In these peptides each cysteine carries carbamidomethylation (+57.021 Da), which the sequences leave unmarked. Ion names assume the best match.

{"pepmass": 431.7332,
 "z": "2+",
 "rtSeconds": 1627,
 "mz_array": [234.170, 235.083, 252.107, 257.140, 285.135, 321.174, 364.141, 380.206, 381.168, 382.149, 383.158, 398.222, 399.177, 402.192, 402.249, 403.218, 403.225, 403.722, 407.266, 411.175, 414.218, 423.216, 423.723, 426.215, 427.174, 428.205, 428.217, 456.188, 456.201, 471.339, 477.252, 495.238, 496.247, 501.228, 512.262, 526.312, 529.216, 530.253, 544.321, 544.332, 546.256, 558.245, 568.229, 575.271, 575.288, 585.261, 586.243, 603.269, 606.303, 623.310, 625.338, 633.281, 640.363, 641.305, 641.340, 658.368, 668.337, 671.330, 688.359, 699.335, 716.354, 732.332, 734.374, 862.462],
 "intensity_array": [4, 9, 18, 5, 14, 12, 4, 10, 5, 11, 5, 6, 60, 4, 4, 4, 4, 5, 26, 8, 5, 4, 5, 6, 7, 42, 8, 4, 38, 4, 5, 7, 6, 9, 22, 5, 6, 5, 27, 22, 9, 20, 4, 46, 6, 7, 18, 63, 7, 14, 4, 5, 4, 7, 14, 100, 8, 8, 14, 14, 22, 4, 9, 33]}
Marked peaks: 321.174 is y_5-NH3++, 398.222 is internal-HFL, 399.177 is internal-FNH, 403.225 is y_6++, 407.266 is y_3, 423.216 is parent-NH3++, 428.205 is a_4, 456.201 is b_4, 512.262 is internal-NHFL, 526.312 is y_4-H2O, 544.321 is y_4, 575.271 is a_5, 585.261 is b_5-H2O, 586.243 is b_5-NH3, 603.269 is b_5, 641.340 is y_5-NH3, 658.368 is y_5, 688.359 is a_6, 699.335 is b_6-NH3, 716.354 is b_6, 862.462 is parent
Best match: GFNHFLK (firm, 99%)
Molecular formula: C42H59N11O9
Monoisotopic mass: 861.4497 Da
Precursor mass error: +2.5 ppm
Bonds covered: 6 of 6
From protein: Teneurin-like YD-shell domain-containing protein (D1632_10710, A0A3M7LBY0)
Order not shown by the fragments: none

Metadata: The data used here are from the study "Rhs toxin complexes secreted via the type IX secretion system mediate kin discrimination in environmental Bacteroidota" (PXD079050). Sample species: Chryseobacterium nematophagum. Sample details: material: culture supernatant (secreted proteins); genotype: wild type; time: overnight culture; extract: TCA precipitation. Enzyme: trypsin. The data come from timsTOF HT.